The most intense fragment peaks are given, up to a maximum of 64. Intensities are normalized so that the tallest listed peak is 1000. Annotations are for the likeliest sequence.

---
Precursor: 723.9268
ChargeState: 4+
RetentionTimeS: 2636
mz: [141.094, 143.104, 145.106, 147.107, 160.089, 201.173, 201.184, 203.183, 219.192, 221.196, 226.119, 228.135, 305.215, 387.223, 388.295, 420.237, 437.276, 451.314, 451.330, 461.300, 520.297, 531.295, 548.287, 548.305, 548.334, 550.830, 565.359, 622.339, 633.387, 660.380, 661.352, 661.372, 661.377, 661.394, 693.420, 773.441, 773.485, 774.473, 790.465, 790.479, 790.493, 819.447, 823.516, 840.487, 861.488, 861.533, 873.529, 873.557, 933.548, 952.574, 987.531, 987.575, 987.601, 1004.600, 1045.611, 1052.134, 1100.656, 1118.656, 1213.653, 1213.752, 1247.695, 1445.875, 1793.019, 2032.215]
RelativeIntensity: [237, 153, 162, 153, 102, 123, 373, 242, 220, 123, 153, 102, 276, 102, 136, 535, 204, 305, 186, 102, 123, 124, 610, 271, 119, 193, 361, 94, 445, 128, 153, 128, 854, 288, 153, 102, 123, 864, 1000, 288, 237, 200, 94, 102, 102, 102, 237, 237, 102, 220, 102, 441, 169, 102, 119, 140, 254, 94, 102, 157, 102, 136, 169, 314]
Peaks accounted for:
451.314 → y(1) +K(+304.21)
565.359 → y(2) +N
693.420 → y(3) +Q
790.479 → y(4) +P
840.487 → y(9)++
1793.019 → y(10) +L
420.237 → b(1) +(+304.21)-D
548.305 → b(2) +Q
661.377 → b(3) +L
774.473 → b(4) +I
873.529 → b(5) +V
987.575 → b(6) +N
1100.656 → b(7) +L
1213.752 → b(8) +L
823.516 → b(9)++ +K(+304.21)
952.574 → b(11)++ +EE
2032.215 → b(12) +Q
1052.134 → b(13)++ +A
548.334 → y(2)-NH3
773.441 → y(4)-NH3
387.223 → y(4)-NH3++
520.297 → a(2)
633.387 → a(3)
226.119 → PQ internal
228.135 → NL internal
819.447 → K(+304.21)EEQ internal
Likeliest peptide: (+304.21)-DQLIVNLLK(+304.21)EEQAPQNK(+304.21) (firm, 99%)
Mass error: -2.3 ppm | Share of listed intensity explained: 49% | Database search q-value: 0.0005 | Protein match: L-lactate dehydrogenase A chain (Ldha, P06151) | Residues: 6-22 | Taxon: Mus musculus | Neutral mass: 2891.678 Da | Residues the ladder does not order: none

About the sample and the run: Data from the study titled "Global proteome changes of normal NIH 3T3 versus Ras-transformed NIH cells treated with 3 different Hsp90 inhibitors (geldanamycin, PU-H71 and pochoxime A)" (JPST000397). The sample is from Mus musculus. Experimental condition: material: cultured fibroblast cells; time: 24 h treatment; medium: DMEM with 10% fetal bovine serum; mixed in run: normal NIH-3T3 and Ras-transformed NIH-3T3 cells treated with vehicle (DMSO), geldanamycin, PU-H71 or pochoxime A. The digest was prepared with trypsin. For these measurements the instrument was TripleTOF 5600.